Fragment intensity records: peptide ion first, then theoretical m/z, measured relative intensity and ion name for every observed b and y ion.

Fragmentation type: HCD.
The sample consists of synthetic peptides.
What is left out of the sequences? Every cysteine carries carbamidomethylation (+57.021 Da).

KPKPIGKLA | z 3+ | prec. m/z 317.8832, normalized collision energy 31
[203.139 209] (y2);
[226.155 999] (b2);
[299.700 228] (y6(2+));
[311.208 60] (b6(2+));
[331.234 162] (y3);
[354.250 61] (b3);
[363.747 36] (y7(2+));
[388.255 474] (y4);
[501.340 161] (y5);
[598.392 701] (y6);
[621.408 127] (b6);
[726.487 61] (y7)

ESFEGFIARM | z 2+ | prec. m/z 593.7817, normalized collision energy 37
[150.058 12] (y1);
[217.082 92] (b2);
[306.159 73] (y2);
[364.150 19] (b3);
[377.197 230] (y3);
[490.281 304] (y4);
[637.349 194] (y5);
[694.370 999] (y6);
[823.413 446] (y7);
[970.482 175] (y8);
[1057.514 42] (y9)

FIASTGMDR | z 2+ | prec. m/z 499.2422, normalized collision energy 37
[175.119 243] (y1);
[261.160 173] (b2);
[290.146 12] (y2);
[332.197 24] (b3);
[421.186 16] (y3);
[478.208 93] (y4);
[579.255 90] (y5);
[666.288 252] (y6);
[737.325 999] (y7);
[850.409 65] (y8)

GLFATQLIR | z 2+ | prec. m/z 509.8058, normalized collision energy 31
[171.113 198] (b2);
[175.119 187] (y1);
[288.203 116] (y2);
[315.700 73] (y5(2+));
[318.181 225] (b3);
[389.218 51] (b4);
[401.287 163] (y3);
[424.753 50] (y7(2+));
[529.346 269] (y4);
[630.393 941] (y5);
[701.430 999] (y6);
[848.499 765] (y7)

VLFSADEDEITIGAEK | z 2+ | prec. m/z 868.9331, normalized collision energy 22
[147.113 98] (y1);
[213.160 582] (b2);
[276.155 114] (y2);
[360.228 212] (b3);
[404.214 536] (y4);
[447.260 68] (b4);
[517.298 135] (y5);
[518.297 141] (b5);
[618.346 396] (y6);
[633.324 92] (b6);
[689.323 53] (y13(2+));
[731.430 134] (y7);
[762.367 74] (b7);
[762.857 999] (y14(2+));
[819.399 162] (y15(2+));
[975.499 249] (y9);
[1006.436 86] (b9);
[1104.542 136] (y10);
[1119.520 155] (b10);
[1219.569 470] (y11);
[1220.568 174] (b11);
[1290.606 276] (y12);
[1377.638 435] (y13);
[1390.674 70] (b13);
[1524.706 288] (y14)

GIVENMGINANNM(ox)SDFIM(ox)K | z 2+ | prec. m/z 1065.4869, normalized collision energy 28
[147.113 116] (y1);
[171.113 150] (b2);
[270.181 286] (b3);
[294.148 616] (y2);
[399.224 135] (b4);
[407.232 336] (y3);
[513.267 142] (b5);
[554.301 319] (y4);
[644.307 377] (b6);
[658.784 15] (y11(2+));
[669.328 143] (y5);
[701.329 197] (b7);
[715.326 46] (y12(2+));
[743.837 20] (y13(2+));
[756.360 267] (y6);
[809.357 113] (y14(2+));
[814.413 242] (b8);
[866.379 153] (y15(2+));
[903.395 153] (y7);
[928.456 66] (b9);
[930.900 124] (y16(2+));
[980.434 111] (y17(2+));
[999.493 171] (b10);
[1017.438 269] (y8);
[1113.536 63] (b11);
[1131.481 469] (y9);
[1202.518 426] (y10);
[1227.579 16] (b12);
[1316.561 999] (y11);
[1374.614 20] (b13);
[1429.645 158] (y12);
[1486.667 590] (y13);
[1576.673 16] (b15);
[1617.707 101] (y14);
[1731.750 22] (y15);
[1860.792 18] (y16)

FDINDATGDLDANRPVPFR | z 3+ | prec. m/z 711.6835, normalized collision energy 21
[175.119 8] (y1);
[263.103 272] (b2);
[376.187 139] (b3);
[419.240 6] (y3);
[443.256 4] (y7(2+));
[478.775 52] (y8(2+));
[490.230 83] (b4);
[536.288 33] (y9(2+));
[592.830 72] (y10(2+));
[605.257 129] (b5);
[615.361 11] (y5);
[650.344 60] (y11(2+));
[676.294 65] (b6);
[678.855 461] (y12(2+));
[729.378 714] (y13(2+));
[759.845 6] (b14(2+));
[764.897 523] (y14(2+));
[777.341 25] (b7);
[822.410 538] (y15(2+));
[834.363 5] (b8);
[879.432 999] (y16(2+));
[935.974 337] (y17(2+));
[949.390 11] (b9);
[993.487 131] (y18(2+));
[1062.474 5] (b10);
[1177.501 7] (b11)